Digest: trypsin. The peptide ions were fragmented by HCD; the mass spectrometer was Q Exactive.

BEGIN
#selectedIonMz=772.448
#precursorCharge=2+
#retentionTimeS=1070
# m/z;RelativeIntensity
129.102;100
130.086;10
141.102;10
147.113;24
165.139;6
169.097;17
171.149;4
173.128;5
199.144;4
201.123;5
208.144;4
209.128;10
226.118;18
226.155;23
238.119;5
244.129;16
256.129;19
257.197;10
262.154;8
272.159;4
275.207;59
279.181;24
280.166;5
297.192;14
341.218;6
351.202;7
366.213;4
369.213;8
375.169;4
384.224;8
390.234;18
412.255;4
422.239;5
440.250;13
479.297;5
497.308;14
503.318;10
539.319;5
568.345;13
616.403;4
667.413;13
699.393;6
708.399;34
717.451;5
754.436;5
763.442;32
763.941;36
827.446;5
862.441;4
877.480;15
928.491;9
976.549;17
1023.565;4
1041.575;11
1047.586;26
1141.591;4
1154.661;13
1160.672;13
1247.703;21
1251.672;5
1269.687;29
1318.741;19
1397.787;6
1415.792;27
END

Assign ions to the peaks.
  147.11 y_1
  275.21 y_2
  390.23 y_3
  503.32 y_4
  616.40 y_5
  717.45 y_6
  877.48 y_7
  976.55 y_8
  1047.59 y_9
  1160.67 y_10
  1247.70 y_11
  1318.74 y_12
  1415.79 y_13
  708.40 y_13^2+
  226.16 b_2
  297.19 b_3
  384.22 b_4
  497.31 b_5
  568.35 b_6
  667.41 b_7
  827.45 b_8
  928.49 b_9
  1041.58 b_10
  1154.66 b_11
  1269.69 b_12
  1397.79 b_13
  699.39 b_13^2+
  129.10 y_1-H2O
  130.09 y_1-NH3
  257.20 y_2-H2O
  208.14 b_2-H2O
  209.13 b_2-NH3
  279.18 b_3-H2O
  280.17 b_3-NH3
  366.21 b_4-H2O
  479.30 b_5-H2O
  1023.57 b_10-H2O
  1251.67 b_12-H2O
  763.44 parent-H2O^2+
  763.94 parent-NH3^2+
  141.10 int PA-CO
  169.10 int PA
  173.13 int SL-CO
  201.12 int SL
  238.12 int PAS-H2O
  244.13 int DK
  256.13 int PAS
  272.16 int ASL
  369.21 int PASL
  375.17 int C[Carbamidomethyl]TL
  440.25 int PASLA
  539.32 int PASLAV

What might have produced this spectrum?
KPASLAVC[Carbamidomethyl]TLLDKK
Confidence in the match: almost certain, 99%

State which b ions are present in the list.
b2, b3, b4, b5, b6, b7, b8, b9, b10, b11, b12 and b13.

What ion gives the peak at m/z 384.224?
Peak at m/z 384.224, assigned b_4: the first 4 residues (KPAS), charge 1+.

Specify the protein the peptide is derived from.
Hypoxanthine phosphoribosyltransferase (hpt, B5Y900, Coprothermobacter proteolyticus), residues 122 to 135.

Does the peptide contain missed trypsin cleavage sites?
1 (after K13).